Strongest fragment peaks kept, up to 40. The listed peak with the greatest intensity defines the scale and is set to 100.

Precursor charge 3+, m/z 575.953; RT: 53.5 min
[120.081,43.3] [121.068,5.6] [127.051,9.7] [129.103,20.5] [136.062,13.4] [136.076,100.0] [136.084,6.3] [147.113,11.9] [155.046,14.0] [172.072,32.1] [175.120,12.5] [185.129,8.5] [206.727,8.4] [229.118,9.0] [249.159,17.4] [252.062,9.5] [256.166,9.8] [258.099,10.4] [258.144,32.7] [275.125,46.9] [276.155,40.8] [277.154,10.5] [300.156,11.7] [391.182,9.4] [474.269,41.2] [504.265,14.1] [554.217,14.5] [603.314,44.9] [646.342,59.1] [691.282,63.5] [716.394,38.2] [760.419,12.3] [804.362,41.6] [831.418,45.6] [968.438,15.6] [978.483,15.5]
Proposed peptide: HHSDVDIYIAALDEK
Certainty: 0.99
Also possible: nothing close
PTMs: none | Formula: C76H116N20O26 | Calculated mass: 1724.8370 Da | Explained intensity: 56% | Source protein: Uracil phosphoribosyltransferase (upp, P39149) | Residues the ladder does not order: S3-D6, Y8-I9
What each peak is:
[120.081,43.3](unknown) [121.068,5.6](unknown) [127.051,9.7](unknown) [129.103,20.5](y1-H2O) [136.062,13.4](unknown) [136.076,100.0](imm Y) [136.084,6.3](unknown) [147.113,11.9](y1) [155.046,14.0](unknown) [172.072,32.1](unknown) [175.120,12.5](unknown) [185.129,8.5](int IA) [206.727,8.4](unknown) [229.118,9.0](int DI) [249.159,17.4](int IY-CO) [252.062,9.5](unknown) [256.166,9.8](int IAA) [258.099,10.4](unknown) [258.144,32.7](y2-H2O) [275.125,46.9](b2) [276.155,40.8](y2) [277.154,10.5](int IY) [300.156,11.7](int ALD) [391.182,9.4](y3) [474.269,41.2](unknown) [504.265,14.1](y4) [554.217,14.5](unknown) [603.314,44.9](unknown) [646.342,59.1](y6) [691.282,63.5](b6) [716.394,38.2](unknown) [760.419,12.3](unknown) [804.362,41.6](b7) [831.418,45.6](unknown) [968.438,15.6](unknown) [978.483,15.5](unknown)

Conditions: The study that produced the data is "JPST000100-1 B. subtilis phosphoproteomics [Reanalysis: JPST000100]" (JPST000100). Sample from Bacillus subtilis. Conditions of this sample: extract: phosphopeptide enrichment. The protein sample was treated with trypsin for digestion. Recorded on TripleTOF 5600.